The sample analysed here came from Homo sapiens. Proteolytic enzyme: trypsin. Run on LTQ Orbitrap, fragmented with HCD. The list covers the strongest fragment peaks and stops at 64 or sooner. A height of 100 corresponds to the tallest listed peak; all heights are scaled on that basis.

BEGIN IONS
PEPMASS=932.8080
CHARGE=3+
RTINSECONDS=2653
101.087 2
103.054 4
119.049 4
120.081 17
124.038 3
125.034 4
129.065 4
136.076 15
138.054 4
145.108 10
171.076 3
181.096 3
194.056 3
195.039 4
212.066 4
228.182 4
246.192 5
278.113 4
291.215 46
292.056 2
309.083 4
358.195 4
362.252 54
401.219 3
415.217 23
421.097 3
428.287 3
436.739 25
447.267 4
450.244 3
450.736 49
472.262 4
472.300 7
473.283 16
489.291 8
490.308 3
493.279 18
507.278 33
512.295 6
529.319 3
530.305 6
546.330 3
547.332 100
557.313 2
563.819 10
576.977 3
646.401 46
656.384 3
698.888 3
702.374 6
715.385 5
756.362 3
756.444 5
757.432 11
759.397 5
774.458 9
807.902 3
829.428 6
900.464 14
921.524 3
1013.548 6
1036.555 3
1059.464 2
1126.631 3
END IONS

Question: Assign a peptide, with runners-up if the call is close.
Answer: (+144.10)-TSRPENAIIYNNNEDFQVGQAK(+144.10)
Probability: 99%
Could also be: none in contention

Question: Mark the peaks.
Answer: immonium F (120.081), immonium Y (136.076), tag ion (145.108), YN internal (278.113), y1+ (291.215), b5++ (358.195), y2+ (362.252), b6++ (415.217), b7++ (450.736), b3-NH3+ (472.262), y3-H2O+ (472.300), y3-NH3+ (473.283), b3+ (489.291), y3+ (490.308), b8++ (507.278), y4-H2O+ (529.319), y4-NH3+ (530.305), y4+ (547.332), b9++ (563.819), y5+ (646.401), b11++ (702.374), b5+ (715.385), y6-NH3+ (757.432), b12++ (759.397), y6+ (774.458), b13-NH3++ (807.902), b6+ (829.428), b7+ (900.464), y7+ (921.524), b8+ (1013.548), y8+ (1036.555), b9+ (1126.631)

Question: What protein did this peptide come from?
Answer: Transketolase (TKT, P29401), residues 472 to 493.

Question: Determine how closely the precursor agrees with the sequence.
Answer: Referenced to the computed m/z of 932.8100, the error is -2.2 ppm.

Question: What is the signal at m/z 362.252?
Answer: The m/z 362.252 peak is y2+, meaning the last 2 residues (AK), charge 1+.